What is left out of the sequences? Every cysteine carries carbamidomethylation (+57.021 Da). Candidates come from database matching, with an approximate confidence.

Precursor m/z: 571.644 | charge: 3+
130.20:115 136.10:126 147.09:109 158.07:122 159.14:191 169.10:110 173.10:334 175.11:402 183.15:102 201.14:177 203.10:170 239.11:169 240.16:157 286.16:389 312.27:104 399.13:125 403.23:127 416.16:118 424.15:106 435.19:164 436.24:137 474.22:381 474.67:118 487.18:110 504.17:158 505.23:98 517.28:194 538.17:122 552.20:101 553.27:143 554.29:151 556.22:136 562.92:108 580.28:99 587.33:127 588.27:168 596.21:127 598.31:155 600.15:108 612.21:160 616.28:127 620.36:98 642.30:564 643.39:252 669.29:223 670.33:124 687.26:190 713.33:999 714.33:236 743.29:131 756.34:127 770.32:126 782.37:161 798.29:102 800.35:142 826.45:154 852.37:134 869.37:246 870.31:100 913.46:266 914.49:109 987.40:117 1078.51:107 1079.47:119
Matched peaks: 713.33 -> y7 | 642.30 -> y6 | 175.11 -> y1 | 286.16 -> y5++ | 474.22 -> y4 | 173.10 -> a2 | 913.46 -> y9 | 643.39 -> y6 isotope | 869.37 -> b9-H2O | 714.33 -> y7 isotope | 687.26 -> b7 | 201.14 -> b2 | 588.27 -> a6 | 435.19 -> b9-H2O++ | 782.37 -> b8-H2O | 826.45 -> y8 | 554.29 -> y5-NH3 | 553.27 -> y5-H2O | 800.35 -> b8 | 403.23 -> y3 | 616.28 -> b6 | 770.32 -> b16++ | 158.07 -> y1-NH3 | 487.18 -> b5 | 914.49 -> y9 isotope | 562.92 -> b12-H2O++ | 870.31 -> b9-H2O isotope | 620.36 -> b13++
Best candidate: VTASQEALSLAAPALDR 99%
Modified residues: none
Theoretical neutral mass: 1711.9105 Da
Cleavages seen: 12 of 16
Neutral mass: 1711.910 Da
Order not fixed by the main ion series: V1-T2, A3-Q5, L15-D16

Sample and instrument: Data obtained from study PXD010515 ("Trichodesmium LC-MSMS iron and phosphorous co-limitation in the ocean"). The sample was prepared from Trichodesmium erythraeum IMS101. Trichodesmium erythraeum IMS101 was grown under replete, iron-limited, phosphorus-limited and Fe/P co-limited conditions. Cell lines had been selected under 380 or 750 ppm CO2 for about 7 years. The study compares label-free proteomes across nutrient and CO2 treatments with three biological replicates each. Proteins were digested with trypsin. The instrument was Orbitrap Fusion. Fragments were measured at unit resolution, so match them within 0.5 m/z.